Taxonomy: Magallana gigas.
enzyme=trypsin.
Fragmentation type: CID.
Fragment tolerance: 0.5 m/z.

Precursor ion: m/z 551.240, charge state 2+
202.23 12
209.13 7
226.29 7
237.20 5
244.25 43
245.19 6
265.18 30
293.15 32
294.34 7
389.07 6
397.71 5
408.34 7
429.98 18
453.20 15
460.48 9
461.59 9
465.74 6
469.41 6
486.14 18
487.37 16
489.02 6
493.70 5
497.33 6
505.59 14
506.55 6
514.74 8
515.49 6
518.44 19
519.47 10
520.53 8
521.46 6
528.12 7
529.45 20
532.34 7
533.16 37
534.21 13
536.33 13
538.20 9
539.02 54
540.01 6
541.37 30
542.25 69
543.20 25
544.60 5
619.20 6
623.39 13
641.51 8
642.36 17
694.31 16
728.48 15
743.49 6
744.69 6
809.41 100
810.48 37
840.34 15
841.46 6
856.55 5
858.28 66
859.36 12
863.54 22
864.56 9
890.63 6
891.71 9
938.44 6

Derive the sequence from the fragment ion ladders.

The precursor at m/z 551.240, charge 2+, has a neutral mass of 1100.465 Da.

Reading from the C-terminal end, the y series starts at water plus a proton (19.018):
y2 244.25: +225.23 = a gap, perhaps K/Q + P
y4 460.48: +216.23 = a gap, perhaps C + L/I, or D + T, or E + S
y5 623.39: +162.91 = Y
y6 694.31: +70.92 = A
y7 809.41: +115.10 = D
y8 938.44: +129.03 = E
What remains between the final y ion and the whole peptide (MH+)? 163.03 = Y

b ladder (N-terminus first), start = proton (1.007):
b2 293.15: +292.14 = a gap, perhaps E + Y
b3 408.34: +115.19 = D
b 642.36: +234.02 = residues left unassigned
b 743.49: +101.13 = T
b 858.28: +114.79 = D
MH+ - H2O - last b ion: 225.18 = a gap, perhaps K/Q + P

Sequence with mass gaps: YEDAYTD<225.23>.

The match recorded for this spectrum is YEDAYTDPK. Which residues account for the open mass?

PK weighs 225.148, for the gap of 225.23.
Calculated mass 1100.466 Da; observed 1100.465 Da.

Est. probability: 99%
Peaks accounted for: 244.25 y2, 460.48 y4, 623.39 y5, 694.31 y6, 809.41 y7, 938.44 y8, 293.15 b2, 408.34 b3, 642.36 b5, 743.49 b6, 858.28 b7, 226.29 y2-H2O, 840.34 b7-H2O, 265.18 a2, 542.25 p-H2O 2+, 810.48 y7 M+1, 841.46 b7-H2O M+1, 859.36 b7 M+1